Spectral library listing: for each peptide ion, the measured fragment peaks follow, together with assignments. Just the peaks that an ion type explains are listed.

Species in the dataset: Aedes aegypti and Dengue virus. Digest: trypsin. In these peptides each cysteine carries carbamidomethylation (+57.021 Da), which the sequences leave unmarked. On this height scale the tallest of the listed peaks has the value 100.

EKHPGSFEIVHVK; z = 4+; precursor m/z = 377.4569
110.071 100 H immonium
120.081 71 F immonium
129.102 42 y1-18
130.086 19 y1-17
147.112 27 y1
189.100 8 b3-18(2+)
192.124 10 y3(2+)
240.134 12 b2-18
241.657 6 y4(2+)
242.113 9 PGS internal
246.181 19 y2
336.202 19 VHV internal
350.219 14 IVH internal
383.185 9 b7-18(2+)
383.237 44 y3
389.181 8 PGSF internal
447.706 8 b8-18(2+)
482.308 34 y4
518.222 15 PGSFE internal
595.390 13 y5
618.297 9 b6-18
724.437 8 y6
765.361 9 b7-18
894.407 14 b8-18
912.410 5 b8
Estimated confidence: confident, 99%

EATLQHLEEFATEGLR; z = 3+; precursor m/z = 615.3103
158.092 14 y1-17
173.092 31 a2
175.119 46 y1
183.076 12 b2-18
187.143 19 TL-28 internal
201.086 12 b2
215.139 12 TL internal
242.149 10 LQ internal
251.149 19 HL internal
284.123 15 b3-18
328.196 9 y3-17
345.223 60 y3
362.180 15 HLE-18 internal
380.193 8 HLE internal
474.268 40 y4
480.252 7 TLQH internal
575.313 100 y5
628.341 13 y6-18
646.351 80 y6
651.327 10 y11(2+)
662.323 25 b6-18
793.417 45 b7
904.451 38 b8-18
922.464 27 b8
1033.493 64 b9-18
1051.504 39 b9
1164.584 25 y10
1180.561 11 b10-18
1301.652 9 y11
Estimated confidence: confident, 99%

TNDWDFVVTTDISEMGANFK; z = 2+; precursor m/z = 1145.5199
159.091 17 W immonium
216.098 22 b2
230.076 4 ND internal
263.102 9 DF internal
274.118 6 DW-28 internal
294.180 8 y2
302.113 24 DW internal
313.113 8 b3-18
314.097 8 b3-17
331.124 61 b3
362.172 11 DFV internal
408.222 19 y3
416.156 7 NDW internal
417.139 20 DWD internal
449.180 12 WDF internal
479.260 15 y4
489.211 12 a4
517.203 9 b4
531.181 11 NDWD internal
536.281 42 y5
564.207 8 DWDF internal
614.218 9 b5-18
615.201 16 b5-17
632.229 25 b5
667.322 37 y6
751.306 4 a6
761.293 12 b6-18
779.298 17 b6
796.360 18 y7
850.375 8 a7
860.353 11 b7-18
861.339 14 b7-17
878.364 15 b7
883.393 48 y8
996.482 30 y9
1111.508 22 y10
1212.554 39 y11
1295.581 7 y12-18
1313.605 100 y12
1394.659 9 y13-18
1412.671 88 y13
1511.734 30 y14
1658.813 18 y15
1773.822 14 y16
Estimated confidence: confident, 99%

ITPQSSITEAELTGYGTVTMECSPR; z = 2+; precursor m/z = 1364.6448
198.123 7 PQ-28 internal
226.118 59 PQ internal
272.171 20 y2
295.139 12 PQS-18 internal
313.149 56 PQS internal
359.203 13 y3
400.182 19 PQSS internal
414.197 7 TPQS internal
513.266 16 PQSSI internal
519.233 27 y4
596.302 33 b6-18
614.312 17 b6
648.274 29 y5
709.386 16 b7-18
727.397 8 b7
779.313 22 y6
810.440 5 b8-18
880.362 58 y7
939.476 7 b9-18
957.482 6 b9
979.429 20 y8
1028.522 10 b10
1080.477 15 y9
1137.500 78 y10
1157.565 16 b11
1249.070 11 y23-17(2+)
1257.579 15 y23(2+)
1300.562 30 y11
1357.585 100 y12
1458.632 82 y13
1571.716 49 y14
1700.760 35 y15
1771.795 38 y16
1900.840 18 y17
2001.898 38 y18
2114.978 7 y19
2202.004 8 y20
2289.031 9 y21
Estimated confidence: confident, 99%